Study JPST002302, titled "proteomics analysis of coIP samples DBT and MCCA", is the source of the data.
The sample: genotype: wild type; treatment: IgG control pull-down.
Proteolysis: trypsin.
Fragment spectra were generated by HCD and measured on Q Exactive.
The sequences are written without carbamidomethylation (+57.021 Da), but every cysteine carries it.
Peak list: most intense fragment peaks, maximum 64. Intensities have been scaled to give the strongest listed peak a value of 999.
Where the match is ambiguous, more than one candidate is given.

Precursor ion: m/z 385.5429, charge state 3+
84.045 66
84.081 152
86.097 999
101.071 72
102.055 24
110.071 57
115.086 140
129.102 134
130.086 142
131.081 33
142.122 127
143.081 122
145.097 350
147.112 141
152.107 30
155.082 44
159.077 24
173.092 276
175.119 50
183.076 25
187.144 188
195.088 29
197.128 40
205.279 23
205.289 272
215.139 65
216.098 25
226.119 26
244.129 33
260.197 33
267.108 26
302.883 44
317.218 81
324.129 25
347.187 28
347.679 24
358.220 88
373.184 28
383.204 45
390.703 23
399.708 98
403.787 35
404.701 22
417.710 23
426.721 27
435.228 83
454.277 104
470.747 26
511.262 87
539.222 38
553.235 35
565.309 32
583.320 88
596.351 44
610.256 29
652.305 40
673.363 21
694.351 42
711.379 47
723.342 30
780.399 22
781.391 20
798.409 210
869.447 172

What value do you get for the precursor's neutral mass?
A neutral mass of 1153.607 Da follows from (m/z − 1.00728) × 3.

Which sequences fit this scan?
ITAASQEHGLK
Reliability: 99%

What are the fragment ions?
ion	m/z
y1	147.112
y2	260.197
y3	317.218
y4	454.277
y5	583.320
y6	711.379
y7	798.409
y7++	399.708
y8	869.447
y8++	435.228
y9++	470.747
b2	215.139
y1-H2O	129.102
y1-NH3	130.086
y5-H2O	565.309
y6-NH3	694.351
y6-H2O++	347.187
y6-NH3++	347.679
y7-H2O	780.399
y7-NH3	781.391
y7-H2O++	390.703
b2-H2O	197.128
a2	187.144
internal AA-CO	115.086
internal AS-CO	131.081
internal AA	143.081
internal TA-CO	145.097
internal TA-H2O	155.082
internal AS	159.077
internal TA	173.092
internal HG	195.088
internal SQ	216.098
internal TAA-H2O	226.119
internal TAA	244.129
internal EH	267.108
internal EHG	324.129
immonium E-H2O	84.045
immonium K-NH3	84.081
immonium L/I	86.097
immonium Q	101.071
immonium E	102.055
immonium H	110.071

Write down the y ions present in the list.
y1, y2, y3, y4, y5, y6, y7, y8 and y9.

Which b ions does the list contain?
b2.

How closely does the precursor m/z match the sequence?
-2.0 ppm, based on a calculated m/z of 385.5437.

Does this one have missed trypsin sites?
Count: 0.